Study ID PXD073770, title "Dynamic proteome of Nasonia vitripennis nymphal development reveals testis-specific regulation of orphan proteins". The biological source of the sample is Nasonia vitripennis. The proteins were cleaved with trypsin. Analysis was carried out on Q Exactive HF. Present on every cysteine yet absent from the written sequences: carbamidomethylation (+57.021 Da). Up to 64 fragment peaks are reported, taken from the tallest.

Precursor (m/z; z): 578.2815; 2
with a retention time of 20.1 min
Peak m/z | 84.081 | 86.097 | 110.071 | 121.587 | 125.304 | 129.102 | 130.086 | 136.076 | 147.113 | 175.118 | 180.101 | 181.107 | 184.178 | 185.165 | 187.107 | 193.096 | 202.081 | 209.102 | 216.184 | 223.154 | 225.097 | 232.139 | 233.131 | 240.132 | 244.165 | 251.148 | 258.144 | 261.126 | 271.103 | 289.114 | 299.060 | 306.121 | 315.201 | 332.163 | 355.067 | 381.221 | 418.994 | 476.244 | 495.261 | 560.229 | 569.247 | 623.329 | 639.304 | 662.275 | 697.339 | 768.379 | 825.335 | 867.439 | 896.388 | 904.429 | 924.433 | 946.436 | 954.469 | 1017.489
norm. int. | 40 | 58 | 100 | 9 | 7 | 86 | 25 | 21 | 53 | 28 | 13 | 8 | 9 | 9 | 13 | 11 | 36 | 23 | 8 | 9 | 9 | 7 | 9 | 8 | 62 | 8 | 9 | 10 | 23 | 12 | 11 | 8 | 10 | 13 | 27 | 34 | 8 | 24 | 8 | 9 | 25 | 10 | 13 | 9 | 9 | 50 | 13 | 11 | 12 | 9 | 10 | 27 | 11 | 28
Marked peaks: 147.113 y1, 381.221 y3, 495.261 y4, 697.339 y5, 768.379 y6, 867.439 y7, 954.469 y8, 202.081 b2, 289.114 b3, 129.102 y1-H2O, 130.086 y1-NH3, 271.103 b3-H2O, 240.132 internal SVA-H2O, 258.144 internal SVA, 84.081 imm. K-NH3, 110.071 imm. H
Rank 1: SNSVAW[Oxidation]NPHK, highly likely, 90%
Modifications: oxidation on W6
Elemental formula: C50H74N16O16
Error: +1.4 ppm
Share of listed intensity explained: 46%
Cleavages seen: 7 of 9
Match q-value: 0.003
Protein: Glutamate decarboxylase (A0A7M7G2G6)
Position in protein: 332-341
Taxon: Nasonia vitripennis
Observed mass: 1154.548 Da
Residues whose order the peaks leave open: S1-N2, P8-H9